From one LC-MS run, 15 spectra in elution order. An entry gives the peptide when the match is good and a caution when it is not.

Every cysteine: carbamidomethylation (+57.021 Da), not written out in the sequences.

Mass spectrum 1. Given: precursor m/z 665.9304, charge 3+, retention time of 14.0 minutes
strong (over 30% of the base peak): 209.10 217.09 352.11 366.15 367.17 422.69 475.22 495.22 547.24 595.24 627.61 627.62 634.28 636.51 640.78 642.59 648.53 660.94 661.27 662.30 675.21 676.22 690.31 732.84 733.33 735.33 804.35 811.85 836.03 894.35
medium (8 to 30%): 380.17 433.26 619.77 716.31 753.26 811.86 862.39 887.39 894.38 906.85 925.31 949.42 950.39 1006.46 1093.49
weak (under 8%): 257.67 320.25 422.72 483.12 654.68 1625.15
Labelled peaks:
| m/z | ion |
|---|---|
| 862.39 | y7 |
| 949.42 | y8 +S |
| 475.22 | y8 2+ |
| 1006.46 | y9 +G |
| 1093.49 | y10 +S |
| 547.24 | y10 2+ |
| 894.35 | y16 2+ |
| 209.10 | b2 +AH |
| 675.21 | b6 |
| 716.31 | y6-NH3 |
| 422.69 | y7-H2O 2+ |
| 495.22 | y9-NH3 2+ |
| 690.31 | b7-H3PO4 |
Rank 1: AHSS(+79.97)PDLDSGSEEDGKER [likely, 65%]; else AHS(+79.97)SPDLDSGSEEDGKER [long shot, 20%]
The site of the modification is ambiguous.

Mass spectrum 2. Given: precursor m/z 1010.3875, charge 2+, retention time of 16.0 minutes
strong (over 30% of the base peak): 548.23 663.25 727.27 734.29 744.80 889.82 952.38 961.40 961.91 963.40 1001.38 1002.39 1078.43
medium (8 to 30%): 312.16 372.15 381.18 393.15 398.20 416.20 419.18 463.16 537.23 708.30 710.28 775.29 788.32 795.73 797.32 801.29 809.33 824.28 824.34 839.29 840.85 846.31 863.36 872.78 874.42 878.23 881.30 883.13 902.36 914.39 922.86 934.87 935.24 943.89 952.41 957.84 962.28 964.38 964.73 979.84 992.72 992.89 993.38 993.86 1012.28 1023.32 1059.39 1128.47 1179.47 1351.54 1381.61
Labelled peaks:
| m/z | ion |
|---|---|
| 548.23 | y4 |
| 663.25 | y5 +D |
| 734.29 | y6 +A |
| 963.40 | y8 +TQ |
| 1078.43 | y9 +D |
| 1179.47 | y10 +T |
| 846.31 | y15 2+ |
| 889.82 | y16 2+ +S |
| 727.27 | b7 |
| 710.28 | y13-H3PO4 2+ |
| 797.32 | y15-H3PO4 2+ |
| 840.85 | y16-H3PO4 2+ |
| 881.30 | y16-NH3 2+ |
| 312.16 | b3-NH3 |
| 398.20 | b4-H2O |
| 824.28 | b8-NH3 |
| 961.40 | precursor-H3PO4 2+ |
| 1001.38 | precursor-H2O 2+ |
Rank 1: QLSSSS(+79.97)GNTDTQADEDER [likely, 65%]; else QLSSS(+79.97)SGNTDTQADEDER [long shot, 25%]; else QLSS(+79.97)SSGNTDTQADEDER [long shot, 10%]
The site of the modification is ambiguous.

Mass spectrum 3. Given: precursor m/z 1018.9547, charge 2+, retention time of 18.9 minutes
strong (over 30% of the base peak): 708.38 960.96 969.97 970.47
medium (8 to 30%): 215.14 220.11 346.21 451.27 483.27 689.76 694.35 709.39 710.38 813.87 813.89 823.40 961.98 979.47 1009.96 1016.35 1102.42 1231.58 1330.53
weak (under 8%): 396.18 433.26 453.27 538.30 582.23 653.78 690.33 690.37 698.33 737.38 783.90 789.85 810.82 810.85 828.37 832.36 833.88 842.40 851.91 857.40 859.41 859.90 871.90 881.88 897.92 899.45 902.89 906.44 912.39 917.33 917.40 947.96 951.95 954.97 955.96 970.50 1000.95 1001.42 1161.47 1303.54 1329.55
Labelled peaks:
| m/z | ion |
|---|---|
| 346.21 | y4 |
| 483.27 | y5 +H |
| 708.38 | y7 +PQ |
| 823.40 | y8 +D |
| 215.14 | b2 +TL |
| 451.27 | b4 +VH |
| 538.30 | b5 +S |
| 1329.55 | b12 |
| 881.88 | b16 2+ |
| 917.40 | b17 2+ +A |
| 902.89 | y17-H2O 2+ |
| 433.26 | b4-H2O |
| 694.35 | b7-H3PO4 |
| 1231.58 | b12-H3PO4 |
| 969.97 | precursor-H3PO4 2+ |
| 1009.96 | precursor-H2O 2+ |
| 970.47 | precursor-H3PO4 2+ iso1 |
Rank 1: TLVHSSS(+79.97)DGHIDPQHAAGK [toss-up, 60%]; else TLVHSS(+79.97)SDGHIDPQHAAGK [long shot, 35%]
The site of the modification is ambiguous.

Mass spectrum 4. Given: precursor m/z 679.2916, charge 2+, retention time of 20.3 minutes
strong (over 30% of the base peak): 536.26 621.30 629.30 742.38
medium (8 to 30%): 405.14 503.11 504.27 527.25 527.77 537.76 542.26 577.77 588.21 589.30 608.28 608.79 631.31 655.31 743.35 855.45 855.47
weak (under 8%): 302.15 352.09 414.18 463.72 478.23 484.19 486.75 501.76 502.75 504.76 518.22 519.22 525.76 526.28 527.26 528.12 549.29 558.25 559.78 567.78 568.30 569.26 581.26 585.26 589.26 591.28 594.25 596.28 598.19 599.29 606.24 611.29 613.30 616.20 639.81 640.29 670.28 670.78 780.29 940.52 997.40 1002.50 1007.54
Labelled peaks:
| m/z | ion |
|---|---|
| 542.26 | y5 |
| 629.30 | y6 +S |
| 742.38 | y7 +I |
| 855.47 | y8 +L |
| 1002.50 | y9 +M(+15.99) |
| 501.76 | y9 2+ |
| 585.26 | y10 2+ +S(+79.97) |
| 503.11 | b4 |
| 616.20 | b5 +L |
| 606.24 | b11 2+ |
| 611.29 | y6-H2O |
| 536.26 | y10-H3PO4 2+ |
| 405.14 | b4-H3PO4 |
| 518.22 | b5-H3PO4 |
| 598.19 | b5-H2O |
| 631.31 | b6-H3PO4 |
| 588.21 | a5 |
| 670.28 | precursor-H2O 2+ |
| 670.78 | precursor-NH3 2+ |
Rank 1: STS(+79.97)M(+15.99)LISSGHNK [very likely, 95%]
Formula: C51H89N16O23PS
Calculated monoisotopic mass: 1356.5745 Da
Mass error: -4.3 ppm

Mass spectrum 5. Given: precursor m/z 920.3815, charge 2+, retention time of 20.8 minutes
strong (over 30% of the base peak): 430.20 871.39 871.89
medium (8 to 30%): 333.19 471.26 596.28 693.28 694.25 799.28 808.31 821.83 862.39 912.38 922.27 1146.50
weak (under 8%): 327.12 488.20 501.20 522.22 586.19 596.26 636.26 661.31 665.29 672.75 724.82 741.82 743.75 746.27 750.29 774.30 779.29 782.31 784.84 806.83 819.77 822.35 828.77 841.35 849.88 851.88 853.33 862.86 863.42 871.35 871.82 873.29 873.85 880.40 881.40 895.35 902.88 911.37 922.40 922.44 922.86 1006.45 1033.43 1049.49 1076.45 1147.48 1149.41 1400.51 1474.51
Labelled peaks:
| m/z | ion |
|---|---|
| 522.22 | y4 |
| 636.26 | y5 +N |
| 693.28 | y6 +G |
| 808.31 | y7 +D |
| 1146.50 | y10 +PIQ |
| 841.35 | y14 2+ |
| 430.20 | b4 |
| 694.25 | b6 +PS(+79.97) |
| 1147.48 | b10 |
| 596.28 | b6-H3PO4 |
| 1049.49 | b10-H3PO4 |
| 871.39 | precursor-H3PO4 2+ |
| 911.37 | precursor-H2O 2+ |
| 871.89 | precursor-H3PO4 2+ iso1 |
Rank 1: ASRDPS(+79.97)PIQDGNEDMK [very likely, 90%]
Formula: C70H115N22O32PS
Calculated monoisotopic mass: 1838.7506 Da
Mass error: -1.2 ppm

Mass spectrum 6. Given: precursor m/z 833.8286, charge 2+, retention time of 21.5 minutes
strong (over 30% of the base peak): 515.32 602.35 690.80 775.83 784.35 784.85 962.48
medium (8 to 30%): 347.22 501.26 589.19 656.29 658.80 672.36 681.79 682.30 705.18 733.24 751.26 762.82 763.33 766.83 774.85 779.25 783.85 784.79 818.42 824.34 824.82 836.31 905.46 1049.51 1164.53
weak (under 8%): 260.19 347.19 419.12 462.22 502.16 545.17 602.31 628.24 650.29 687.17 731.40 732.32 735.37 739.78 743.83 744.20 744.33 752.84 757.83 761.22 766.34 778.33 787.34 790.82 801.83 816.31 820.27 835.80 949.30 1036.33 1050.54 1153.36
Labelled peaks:
| m/z | ion |
|---|---|
| 260.19 | y2 +LK |
| 347.22 | y3 +S |
| 515.32 | y5 +PA |
| 602.35 | y6 +S |
| 731.40 | y7 +E |
| 818.42 | y8 +S |
| 905.46 | y9 +S |
| 962.48 | y10 +G |
| 1049.51 | y11 +S |
| 1164.53 | y12 +D |
| 656.29 | y13 2+ +M(+15.99) |
| 739.78 | y14 2+ +S(+79.97) |
| 705.18 | b6 |
| 690.80 | y14-H3PO4 2+ |
| 687.17 | b6-H2O |
| 744.20 | b7-H2O |
| 751.26 | b8-H3PO4 |
| 784.85 | precursor-H3PO4 2+ |
| 801.83 | precursor-CH4SO 2+ |
| 824.82 | precursor-H2O 2+ |
Rank 1: STS(+79.97)M(+15.99)DSGSSESPASLK [very likely, 95%]
Formula: C61H104N17O33PS
Calculated monoisotopic mass: 1665.6441 Da
Mass error: -0.9 ppm

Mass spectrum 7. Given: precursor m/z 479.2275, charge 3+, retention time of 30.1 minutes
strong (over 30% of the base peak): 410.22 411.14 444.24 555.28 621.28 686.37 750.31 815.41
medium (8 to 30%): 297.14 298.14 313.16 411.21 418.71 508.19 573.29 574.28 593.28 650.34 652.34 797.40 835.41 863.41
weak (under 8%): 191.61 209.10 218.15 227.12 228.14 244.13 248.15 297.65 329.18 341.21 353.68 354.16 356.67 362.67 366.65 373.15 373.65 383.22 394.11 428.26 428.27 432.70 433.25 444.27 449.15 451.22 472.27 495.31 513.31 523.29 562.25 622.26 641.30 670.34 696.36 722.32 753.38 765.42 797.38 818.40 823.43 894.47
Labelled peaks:
| m/z | ion |
|---|---|
| 218.15 | y2 +AK |
| 444.24 | y4 +PE |
| 573.29 | y5 +E |
| 686.37 | y6 +L |
| 815.41 | y7 +E |
| 411.14 | b3 +SRS(+79.97) |
| 508.19 | b4 +P |
| 621.28 | b5 +L |
| 750.31 | b6 +E |
| 329.18 | y3-H2O |
| 555.28 | y5-H2O |
| 797.40 | y7-H2O |
| 227.12 | b2-NH3 |
| 313.16 | b3-H3PO4 |
| 394.11 | b3-NH3 |
| 410.22 | b4-H3PO4 |
| 652.34 | b6-H3PO4 |
| 366.65 | b6-H2O 2+ |
| 765.42 | b7-H3PO4 |
| 383.22 | b7-H3PO4 2+ |
| 593.28 | a5 |
| 722.32 | a6 |
| 298.14 | internal-PEA |
Rank 1: SRS(+79.97)PLELEPEAK [very likely, 95%]
Formula: C58H99N16O24P
Calculated monoisotopic mass: 1434.6756 Da
Mass error: -10.4 ppm

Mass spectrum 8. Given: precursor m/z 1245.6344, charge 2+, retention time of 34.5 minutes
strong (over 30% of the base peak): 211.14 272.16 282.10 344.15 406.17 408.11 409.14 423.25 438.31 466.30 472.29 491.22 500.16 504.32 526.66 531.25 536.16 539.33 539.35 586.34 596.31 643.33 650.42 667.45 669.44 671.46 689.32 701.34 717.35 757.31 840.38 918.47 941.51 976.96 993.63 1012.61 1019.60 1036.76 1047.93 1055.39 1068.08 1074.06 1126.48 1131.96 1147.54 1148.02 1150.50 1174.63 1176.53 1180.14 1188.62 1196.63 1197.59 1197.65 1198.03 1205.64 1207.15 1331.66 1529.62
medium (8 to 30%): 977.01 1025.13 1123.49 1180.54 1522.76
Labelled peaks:
| m/z | ion |
|---|---|
| 472.29 | y4 |
| 586.34 | y5 +N |
| 941.51 | y9 |
| 539.35 | b5 |
| 667.45 | b6 +K |
| 977.01 | y18-H3PO4 2+ |
| 650.42 | b6-NH3 |
| 1196.63 | precursor-H3PO4 2+ |
Rank 1: TKPIVKPQTS(+79.97)PEYGQGINPISR [likely, 65%]; else TKPIVKPQT(+79.97)SPEYGQGINPISR [long shot, 20%]
The site of the modification is ambiguous.

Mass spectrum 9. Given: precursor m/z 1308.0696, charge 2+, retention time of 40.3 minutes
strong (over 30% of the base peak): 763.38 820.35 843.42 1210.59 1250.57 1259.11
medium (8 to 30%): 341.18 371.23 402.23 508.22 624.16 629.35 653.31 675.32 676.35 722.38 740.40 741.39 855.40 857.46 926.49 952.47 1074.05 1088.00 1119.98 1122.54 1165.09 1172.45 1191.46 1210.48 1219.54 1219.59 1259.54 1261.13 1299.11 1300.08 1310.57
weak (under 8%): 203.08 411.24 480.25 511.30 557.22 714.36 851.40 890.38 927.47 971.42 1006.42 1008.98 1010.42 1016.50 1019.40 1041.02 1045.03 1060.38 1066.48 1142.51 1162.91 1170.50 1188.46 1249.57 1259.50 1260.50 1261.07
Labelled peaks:
| m/z | ion |
|---|---|
| 402.23 | y4 |
| 675.32 | y7 +GSE |
| 843.42 | y9 +PA |
| 1010.42 | y10 +S(+79.97) |
| 857.46 | b8 |
| 1249.57 | b11 +S(+79.97)PQ |
| 926.49 | b9-H3PO4 |
| 714.36 | b13-H2O 2+ |
| 1259.11 | precursor-H3PO4 2+ |
Rank 1: NAASFPLRS(+79.97)PQPVCS(+79.97)PAGSEGTPK [very likely, 85%]
Formula: C105H169N31O41P2S
Calculated monoisotopic mass: 2614.1288 Da
Mass error: -1.6 ppm

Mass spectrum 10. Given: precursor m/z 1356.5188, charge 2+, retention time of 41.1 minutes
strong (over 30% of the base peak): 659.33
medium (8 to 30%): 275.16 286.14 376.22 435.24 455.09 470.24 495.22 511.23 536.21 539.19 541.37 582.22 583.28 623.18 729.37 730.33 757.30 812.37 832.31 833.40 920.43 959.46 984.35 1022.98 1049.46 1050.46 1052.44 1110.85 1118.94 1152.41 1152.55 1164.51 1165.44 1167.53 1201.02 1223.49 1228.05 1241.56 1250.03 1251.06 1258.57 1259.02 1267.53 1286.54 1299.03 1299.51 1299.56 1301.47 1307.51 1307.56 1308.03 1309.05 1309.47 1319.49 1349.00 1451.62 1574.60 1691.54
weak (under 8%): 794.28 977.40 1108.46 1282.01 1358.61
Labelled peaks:
| m/z | ion |
|---|---|
| 376.22 | y3 +TQK |
| 659.33 | y6 +PEG |
| 833.40 | y8 +SS |
| 920.43 | y9 +S |
| 1049.46 | y10 +E |
| 1164.51 | y11 +D |
| 1319.49 | y23-NH3 2+ |
| 583.28 | b6-H3PO4 |
| 1307.56 | precursor-H3PO4 2+ |
| 1050.46 | y10 iso1 |
Rank 1: GLNTS(+79.97)QES(+79.97)DDDILDESSSPEGTQK [toss-up, 60%]; else GLNT(+79.97)SQES(+79.97)DDDILDESSSPEGTQK [long shot, 25%]
The site of the modification is ambiguous.

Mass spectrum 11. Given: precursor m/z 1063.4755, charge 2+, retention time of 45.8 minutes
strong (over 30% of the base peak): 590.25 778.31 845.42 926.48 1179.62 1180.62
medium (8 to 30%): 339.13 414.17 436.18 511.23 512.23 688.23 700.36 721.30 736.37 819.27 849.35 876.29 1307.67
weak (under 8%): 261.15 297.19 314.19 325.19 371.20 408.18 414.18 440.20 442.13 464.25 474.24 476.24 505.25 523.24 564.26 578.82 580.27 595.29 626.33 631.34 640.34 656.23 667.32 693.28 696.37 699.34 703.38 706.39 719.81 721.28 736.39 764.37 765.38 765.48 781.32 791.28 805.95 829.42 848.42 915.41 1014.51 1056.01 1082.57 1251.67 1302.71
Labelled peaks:
| m/z | ion |
|---|---|
| 474.24 | y6 |
| 829.42 | y11 |
| 926.48 | y12 +P |
| 1082.57 | y14 +GV |
| 1179.62 | y15 +P |
| 1307.67 | y17 +GA |
| 845.42 | y21 2+ |
| 688.23 | b7 |
| 819.27 | b8 +M |
| 876.29 | b9 +G |
| 339.13 | b4-H3PO4 |
| 436.18 | b5-H3PO4 |
| 590.25 | b7-H3PO4 |
| 721.30 | b8-H3PO4 |
| 778.31 | b9-H3PO4 |
| 849.35 | b10-H3PO4 |
| 791.28 | a8 |
| 325.19 | internal-APGV |
| 511.23 | internal-PPGMGA |
| 1180.62 | y15 iso1 |
Rank 1: (-17.03)-QSGT(+79.97)PPGMGAPGVPGAAGVGGAGGR [likely, 80%]; else (-17.03)-QS(+79.97)GTPPGMGAPGVPGAAGVGGAGGR [long shot, 10%]
The site of the modification is ambiguous.

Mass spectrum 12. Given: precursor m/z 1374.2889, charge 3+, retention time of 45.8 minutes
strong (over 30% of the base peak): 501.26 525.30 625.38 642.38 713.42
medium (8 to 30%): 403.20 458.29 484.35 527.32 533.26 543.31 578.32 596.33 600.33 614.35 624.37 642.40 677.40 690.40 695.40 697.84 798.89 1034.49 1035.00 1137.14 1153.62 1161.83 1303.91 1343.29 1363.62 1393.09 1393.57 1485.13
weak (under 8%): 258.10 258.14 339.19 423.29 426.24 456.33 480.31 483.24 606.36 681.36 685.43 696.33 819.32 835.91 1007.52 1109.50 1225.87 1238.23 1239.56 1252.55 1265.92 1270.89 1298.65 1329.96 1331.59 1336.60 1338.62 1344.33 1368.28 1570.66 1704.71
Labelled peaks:
| m/z | ion |
|---|---|
| 690.40 | y6 |
| 533.26 | y9 2+ +M(+15.99)NN |
| 697.84 | y12 2+ +SLE |
| 798.89 | y14 2+ +TT |
| 1034.49 | y19 2+ |
| 1570.66 | y29 2+ |
| 1704.71 | y32 2+ +PGN |
| 543.31 | b6 |
| 642.38 | b7 +V |
| 713.42 | b8 +A |
| 1153.62 | b13 |
| 501.26 | y9-CH4SO 2+ |
| 525.30 | b6-H2O |
| 624.37 | b7-H2O |
| 695.40 | b8-H2O |
| 1368.28 | precursor-H2O 3+ |
| 1035.00 | y19 2+ iso1 |
Rank 1: IVVGSSVAPGNTAPS(+79.97)PSS(+79.97)PTSPTSDATTSLEM(+15.99)NNPHAIPR [long shot, 20%]; else IVVGSSVAPGNTAPSPSS(+79.97)PTS(+79.97)PTSDATTSLEM(+15.99)NNPHAIPR [long shot, 20%]; else IVVGSSVAPGNTAPS(+79.97)PSSPTS(+79.97)PTSDATTSLEM(+15.99)NNPHAIPR [long shot, 20%]; else IVVGSSVAPGNTAPSPS(+79.97)S(+79.97)PTSPTSDATTSLEM(+15.99)NNPHAIPR [long shot, 5%]
The site of the modification is ambiguous.

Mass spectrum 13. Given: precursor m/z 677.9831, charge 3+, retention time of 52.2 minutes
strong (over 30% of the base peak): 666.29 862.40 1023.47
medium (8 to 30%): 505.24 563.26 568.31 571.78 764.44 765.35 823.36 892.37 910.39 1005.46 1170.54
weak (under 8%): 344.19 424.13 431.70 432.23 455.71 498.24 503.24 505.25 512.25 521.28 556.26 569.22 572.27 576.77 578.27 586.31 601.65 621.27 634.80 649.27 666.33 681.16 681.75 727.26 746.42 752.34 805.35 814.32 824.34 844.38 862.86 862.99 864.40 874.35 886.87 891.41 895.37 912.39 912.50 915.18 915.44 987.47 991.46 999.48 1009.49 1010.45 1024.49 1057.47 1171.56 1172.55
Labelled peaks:
| m/z | ion |
|---|---|
| 569.22 | y5 |
| 666.29 | y6 +P |
| 765.35 | y7 +V |
| 862.40 | y8 +P |
| 431.70 | y8 2+ |
| 1009.49 | y9 +F |
| 505.24 | y9 2+ |
| 823.36 | b8 |
| 910.39 | b9 +S |
| 455.71 | b9 2+ |
| 1023.47 | b10 +I |
| 512.25 | b10 2+ |
| 1170.54 | b11 +F |
| 568.31 | y6-H3PO4 |
| 764.44 | y8-H3PO4 |
| 991.46 | y9-H2O |
| 805.35 | b8-H2O |
| 892.37 | b9-H2O |
| 1005.46 | b10-H2O |
| 503.24 | b10-H2O 2+ |
| 576.77 | b11-H2O 2+ |
Rank 1: GDLVHDDASIFPVPSAS(+79.97)PK [likely, 80%]; else GDLVHDDASIFPVPS(+79.97)ASPK [long shot, 10%]
The site of the modification is ambiguous.

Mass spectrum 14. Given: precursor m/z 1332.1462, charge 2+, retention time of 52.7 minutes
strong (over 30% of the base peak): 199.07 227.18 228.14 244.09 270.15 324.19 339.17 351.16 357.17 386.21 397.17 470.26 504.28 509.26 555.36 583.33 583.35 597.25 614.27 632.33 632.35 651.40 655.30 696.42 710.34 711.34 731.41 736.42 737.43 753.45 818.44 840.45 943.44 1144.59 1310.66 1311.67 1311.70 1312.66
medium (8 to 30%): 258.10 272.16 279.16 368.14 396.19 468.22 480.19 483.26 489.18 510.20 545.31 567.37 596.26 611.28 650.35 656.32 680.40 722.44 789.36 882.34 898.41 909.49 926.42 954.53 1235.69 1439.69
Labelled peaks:
| m/z | ion |
|---|---|
| 504.28 | y4 |
| 632.33 | y5 +Q |
| 731.41 | y6 +V |
| 818.44 | y7 +S |
| 1144.59 | y10 +PTQ |
| 227.18 | b2 +IL |
| 583.35 | b5 +LEN |
| 696.42 | b6 +L |
| 753.45 | b7 +G |
| 1310.66 | y12-H3PO4 |
| 736.42 | b7-NH3 |
| 339.17 | internal-LEN-H2O |
| 357.17 | internal-LEN |
| 470.26 | internal-LLEN |
| 1311.67 | y12-H3PO4 iso1 |
Rank 1: ILLENLGEASSQPS(+79.97)PTQSVQETVR [very likely, 85%]
Formula: C109H184N31O44P
Calculated monoisotopic mass: 2662.2851 Da
Mass error: -2.7 ppm

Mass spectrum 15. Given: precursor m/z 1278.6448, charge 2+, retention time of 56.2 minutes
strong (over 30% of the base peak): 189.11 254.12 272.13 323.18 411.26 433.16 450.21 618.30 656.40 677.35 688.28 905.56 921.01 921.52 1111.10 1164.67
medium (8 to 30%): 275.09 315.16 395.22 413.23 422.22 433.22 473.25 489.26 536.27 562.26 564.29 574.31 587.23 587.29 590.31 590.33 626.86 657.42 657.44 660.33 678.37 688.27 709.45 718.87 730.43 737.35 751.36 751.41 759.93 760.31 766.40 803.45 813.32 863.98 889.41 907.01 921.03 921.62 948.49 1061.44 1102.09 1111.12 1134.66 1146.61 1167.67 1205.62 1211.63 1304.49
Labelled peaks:
| m/z | ion |
|---|---|
| 656.40 | y6 |
| 1164.67 | y12 |
| 759.93 | y16 2+ |
| 921.01 | y19 2+ +PPQ |
| 1111.12 | y22 2+ +PPW |
| 813.32 | b7 |
| 751.41 | y16-NH3 2+ |
| 863.98 | y18-NH3 2+ |
| 1102.09 | y22-H2O 2+ |
| 618.30 | b6-H3PO4 |
| 395.22 | internal-PLSP |
| 590.33 | internal-PPQGPL |
| 921.52 | y19 2+ iso1 |
Rank 1: APS(+79.97)PPWPPQGPLSPGPGSLPLSIAR [very likely, 85%]; else APSPPWPPQGPLS(+79.97)PGPGSLPLSIAR [long shot, 5%]
The site of the modification is ambiguous.
Formula: C115H179N30O34P
Calculated monoisotopic mass: 2555.2938 Da
Mass error: -7.3 ppm

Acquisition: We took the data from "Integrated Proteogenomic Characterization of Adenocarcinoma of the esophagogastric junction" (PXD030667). The sample material stems from Homo sapiens. Proteolysis: trypsin. Instrument = autoflex.